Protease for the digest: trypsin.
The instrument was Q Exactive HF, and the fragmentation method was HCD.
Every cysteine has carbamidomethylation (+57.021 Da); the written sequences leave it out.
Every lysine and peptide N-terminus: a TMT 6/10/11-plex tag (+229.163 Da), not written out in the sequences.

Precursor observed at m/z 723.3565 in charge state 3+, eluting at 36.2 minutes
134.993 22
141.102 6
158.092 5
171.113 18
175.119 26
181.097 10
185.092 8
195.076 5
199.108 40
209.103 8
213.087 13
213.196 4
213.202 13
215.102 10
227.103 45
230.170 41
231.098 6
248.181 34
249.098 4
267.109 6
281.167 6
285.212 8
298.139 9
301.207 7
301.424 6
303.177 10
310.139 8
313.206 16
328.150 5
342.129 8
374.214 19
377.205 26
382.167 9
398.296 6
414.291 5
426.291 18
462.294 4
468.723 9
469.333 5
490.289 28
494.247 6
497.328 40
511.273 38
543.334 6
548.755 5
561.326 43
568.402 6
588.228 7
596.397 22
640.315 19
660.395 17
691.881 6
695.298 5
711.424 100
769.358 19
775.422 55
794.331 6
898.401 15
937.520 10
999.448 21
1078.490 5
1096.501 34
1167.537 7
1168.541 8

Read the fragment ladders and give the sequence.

Precursor at m/z 723.3565 and 3+, hence neutral mass 2167.048 Da.

y series, reading in from the C-terminus, initial value water plus a proton (19.018):
y1 175.119: +156.101 = R
y2 303.177: +128.058 = Q
y3 374.214: +71.037 = A
y4 511.273: +137.059 = H
y5 640.315: +129.042 = E
y6 769.358: +129.043 = E
y7 898.401: +129.043 = E
y8 999.448: +101.047 = T
y9 1096.501: +97.053 = P
y10 1167.537: +71.036 = A
The gap from the last y ion to the whole peptide (MH+) is 1000.52, which corresponds to an unassigned stretch

b ladder as read from the N-terminus, with a proton (1.007) as the base:
b1 377.205: +376.198 = M(+15.99) with the terminal +229.16
b2 490.289: +113.084 = L/I
b3 561.326: +71.037 = A
b4 660.395: +99.069 = V
b5 775.422: +115.027 = D

Joining the ladders at b 775.422 and y 1167.537: 226.10 = tentatively E + P, order unknown

Together the steps give M[Oxidation]LAVD<226.10>APTEEEHAQR, with each open stretch written as its mass. Leu and Ile weigh the same, so both are written L.

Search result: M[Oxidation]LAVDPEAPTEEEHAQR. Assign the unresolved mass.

Gap 226.10 -> PE (226.095)
Peptide mass: 2167.042 Da (calculated).

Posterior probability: 99%
Peaks accounted for: 175.12 is y1 +R, 303.18 is y2 +Q, 374.21 is y3 +A, 511.27 is y4 +H, 640.32 is y5 +E, 769.36 is y6 +E, 898.40 is y7 +E, 999.45 is y8 +T, 1096.50 is y9 +P, 548.76 is y9(2+), 1167.54 is y10 +A, 377.21 is b1 +M[Oxidation], 490.29 is b2 +L, 561.33 is b3 +A, 660.40 is b4 +V, 775.42 is b5 +D, 158.09 is y1-NH3, 494.25 is y4-NH3, 1078.49 is y9-H2O, 426.29 is b2-CH4SO, 497.33 is b3-CH4SO, 596.40 is b4-CH4SO, 711.42 is b5-CH4SO, 937.52 is b7-CH4SO, 462.29 is a2, 298.14 is internal PEA, 310.14 is internal PTE-H2O, 328.15 is internal PTE, 342.13 is internal DPE, 230.17 is tag ion, 1168.54 is y10+i